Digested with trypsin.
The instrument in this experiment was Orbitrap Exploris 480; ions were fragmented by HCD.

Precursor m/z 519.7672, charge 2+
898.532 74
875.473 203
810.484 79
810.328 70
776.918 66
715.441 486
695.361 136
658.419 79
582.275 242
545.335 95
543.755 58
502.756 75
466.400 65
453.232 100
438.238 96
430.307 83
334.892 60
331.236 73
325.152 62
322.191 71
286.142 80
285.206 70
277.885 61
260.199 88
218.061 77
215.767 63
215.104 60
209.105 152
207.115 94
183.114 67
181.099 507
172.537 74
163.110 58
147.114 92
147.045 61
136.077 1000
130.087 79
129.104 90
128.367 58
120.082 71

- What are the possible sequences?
  YC(cam)GLDVALK, 99%

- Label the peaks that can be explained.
  129.104 [y(1)-H2O]; 130.087 [y(1)-NH3]; 136.077 [imm Y]; 147.114 [y(1)]; 215.104 [internal-DV]; 218.061 [internal-C(cam)G]; 260.199 [y(2)]; 286.142 [internal-GLD]; 331.236 [y(3)]; 430.307 [y(4)]; 438.238 [y(8)²⁺]; 545.335 [y(5)]; 658.419 [y(6)]; 715.441 [y(7)]; 875.473 [y(8)]

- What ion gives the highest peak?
  Peak at m/z 136.077, assigned imm Y: the immonium ion of tyrosine.

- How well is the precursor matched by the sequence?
  Against the calculated m/z of 519.7681, the error is -1.7 ppm.

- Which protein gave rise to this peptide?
  Uncharacterized protein LOC113505340 isoform X1 (LOC113505340, A0A7E5WSL7), residues 969 to 977.

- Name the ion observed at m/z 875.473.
  At m/z 875.473 the ion is y(8), which denotes the last 8 residues (CGLDVALK), charge 1+.